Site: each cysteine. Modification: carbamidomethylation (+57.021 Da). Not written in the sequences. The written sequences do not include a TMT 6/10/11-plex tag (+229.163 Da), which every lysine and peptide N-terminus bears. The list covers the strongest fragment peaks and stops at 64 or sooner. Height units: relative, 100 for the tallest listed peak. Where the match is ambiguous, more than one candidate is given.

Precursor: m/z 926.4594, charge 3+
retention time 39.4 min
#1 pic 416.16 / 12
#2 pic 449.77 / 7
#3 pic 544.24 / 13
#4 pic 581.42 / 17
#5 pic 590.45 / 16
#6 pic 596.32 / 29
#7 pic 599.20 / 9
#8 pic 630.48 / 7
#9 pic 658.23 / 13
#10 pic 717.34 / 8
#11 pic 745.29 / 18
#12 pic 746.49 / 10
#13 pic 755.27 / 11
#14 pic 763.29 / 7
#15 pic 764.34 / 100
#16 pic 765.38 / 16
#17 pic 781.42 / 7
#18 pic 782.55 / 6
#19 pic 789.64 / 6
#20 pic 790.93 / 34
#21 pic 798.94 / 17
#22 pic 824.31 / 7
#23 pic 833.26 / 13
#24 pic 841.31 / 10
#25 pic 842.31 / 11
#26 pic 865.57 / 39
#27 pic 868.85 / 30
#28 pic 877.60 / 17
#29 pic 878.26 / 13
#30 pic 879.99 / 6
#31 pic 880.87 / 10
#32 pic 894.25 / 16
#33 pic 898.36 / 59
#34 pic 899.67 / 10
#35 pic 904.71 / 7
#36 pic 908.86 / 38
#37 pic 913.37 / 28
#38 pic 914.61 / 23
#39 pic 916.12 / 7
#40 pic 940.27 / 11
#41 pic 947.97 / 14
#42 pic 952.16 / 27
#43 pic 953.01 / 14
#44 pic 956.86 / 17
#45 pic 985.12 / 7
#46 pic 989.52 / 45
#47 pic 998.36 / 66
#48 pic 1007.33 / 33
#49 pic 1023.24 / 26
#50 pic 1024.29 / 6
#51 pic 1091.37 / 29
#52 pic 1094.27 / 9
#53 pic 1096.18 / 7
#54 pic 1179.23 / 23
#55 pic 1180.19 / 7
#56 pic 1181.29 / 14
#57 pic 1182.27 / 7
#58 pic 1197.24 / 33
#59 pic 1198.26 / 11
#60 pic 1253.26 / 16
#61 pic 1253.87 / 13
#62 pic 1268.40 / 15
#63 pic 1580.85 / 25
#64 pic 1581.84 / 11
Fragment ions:
449.77 b6++
596.32 y5+ or b3+
599.20 b9++
755.27 b12++
764.34 y7+
765.38 y7+ isotope
790.93 y16++
798.94 b13++
841.31 y17++
842.31 b14++
865.57 y8+
868.85 b15-H2O++
878.26 b15++
898.36 b6+
913.37 b16++
940.27 y19++
947.97 b17-H2O++
956.86 b17++
998.36 b18-H2O++
1007.33 b18++
1091.37 b20++ or y22++
1197.24 b22++
1253.87 b23++
1580.85 y16+
1581.84 y16+ isotope
Proposed peptide: NHDSSQPTTPSQSSAASTPAPNLPR
Posterior probability: 99%
Calculated monoisotopic mass: 2776.3579 Da
Intensity explained: 56%
Protein: Multivesicular body subunit 12B (MVB12B, Q9H7P6)
Location: 197-221
Taxon: Homo sapiens

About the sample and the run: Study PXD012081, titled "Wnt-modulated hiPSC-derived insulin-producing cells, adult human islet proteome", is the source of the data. The sample was obtained from Homo sapiens. The protease here was trypsin. Spectra were acquired by CID fragmentation; the instrument was Orbitrap Fusion. Fragments were measured at unit resolution, so match them within 0.5 m/z.